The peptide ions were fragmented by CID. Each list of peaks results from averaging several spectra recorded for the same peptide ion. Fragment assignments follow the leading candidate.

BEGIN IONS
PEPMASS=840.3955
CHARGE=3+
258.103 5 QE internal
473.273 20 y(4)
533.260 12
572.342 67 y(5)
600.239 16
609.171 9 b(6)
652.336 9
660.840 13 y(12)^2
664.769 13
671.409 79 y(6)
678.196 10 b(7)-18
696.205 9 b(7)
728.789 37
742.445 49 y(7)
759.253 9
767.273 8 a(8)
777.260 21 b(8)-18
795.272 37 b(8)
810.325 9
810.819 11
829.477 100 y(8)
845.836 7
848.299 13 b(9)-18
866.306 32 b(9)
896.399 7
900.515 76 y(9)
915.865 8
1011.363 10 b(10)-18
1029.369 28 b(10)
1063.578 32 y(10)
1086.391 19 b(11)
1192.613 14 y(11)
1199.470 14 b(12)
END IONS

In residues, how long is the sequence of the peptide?
Length: 24 residues.

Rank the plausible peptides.
SGDSDM[+15.9949]SVAYGIQEYASAVVQAVR
Match confidence: near certain, 99%
Next best: n/a

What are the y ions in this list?
y4, y5, y6, y7, y8, y9, y10, y11 and y12.

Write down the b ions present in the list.
b6, b7, b8, b9, b10, b11 and b12.

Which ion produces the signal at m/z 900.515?
m/z 900.515 is labelled y(9), which refers to the last 9 residues (ASAVVQAVR), charge 1+.

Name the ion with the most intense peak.
The identity of the m/z 829.477 peak is y(8): the last 8 residues (SAVVQAVR), charge 1+.